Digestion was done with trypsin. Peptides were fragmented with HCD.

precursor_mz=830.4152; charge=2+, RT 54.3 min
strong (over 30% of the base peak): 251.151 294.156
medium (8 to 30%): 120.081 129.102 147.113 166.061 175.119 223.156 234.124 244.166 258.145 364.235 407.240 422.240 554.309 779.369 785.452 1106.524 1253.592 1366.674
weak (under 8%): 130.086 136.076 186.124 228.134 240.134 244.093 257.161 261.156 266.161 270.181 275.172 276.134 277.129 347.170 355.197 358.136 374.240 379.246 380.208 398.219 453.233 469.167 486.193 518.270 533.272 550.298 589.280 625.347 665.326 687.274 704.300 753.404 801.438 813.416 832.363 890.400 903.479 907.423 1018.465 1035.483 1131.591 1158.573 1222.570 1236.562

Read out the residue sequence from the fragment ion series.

A precursor at m/z 830.4152 with charge 2+ means a neutral mass of 1658.816 Da.

From the C-terminus, the y series, with water plus one proton (19.018) as its origin:
y1 147.113: +128.095 = K
y2 275.172: +128.059 = Q
y3 422.240: +147.068 = F
y4 550.298: +128.058 = Q
y5 665.326: +115.028 = D
y6 779.369: +114.043 = N
y7 907.423: +128.054 = Q
y8 1035.483: +128.060 = Q
y9 1106.524: +71.041 = A
y10 1253.592: +147.068 = F
y11 1366.674: +113.082 = L/I
From the last y ion to the intact peptide (MH+): 293.15 = perhaps H + R (order unknown)

Take a proton (1.007) as the start and read the b series from the N-terminus:
b2 294.156: +293.149 = perhaps H + R (order unknown)
b3 407.240: +113.084 = L/I
b4 554.309: +147.069 = F
b5 625.347: +71.038 = A
b6 753.404: +128.057 = Q

These steps get as far as [293.149]LFAQQNDQFQK, leaving the gaps open. Each L may be isoleucine.

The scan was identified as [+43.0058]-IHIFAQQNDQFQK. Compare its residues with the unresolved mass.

- [+43.0058]-IH: calculated 293.149, observed 293.149
Its calculated mass is 1658.817 Da, and the precursor gives 1658.816.

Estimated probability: 0.99
Peak assignments:
147.113: y1
275.172: y2
422.240: y3
550.298: y4
665.326: y5
779.369: y6
907.423: y7
1035.483: y8
1106.524: y9
1253.592: y10
1366.674: y11
294.156: b2
407.240: b3
554.309: b4
625.347: b5
753.404: b6
130.086: y1-NH3
257.161: y2-H2O
258.145: y2-NH3
533.272: y4-NH3
890.400: y7-NH3
1018.465: y8-NH3
1236.562: y10-NH3
129.102: a1
266.161: a2
379.246: a3
223.156: int HI-CO
244.093: int DQ
251.151: int HI
276.134: int QF
347.170: int FAQ
358.136: int QND
398.219: int HIF
486.193: int QQND
120.081: imm F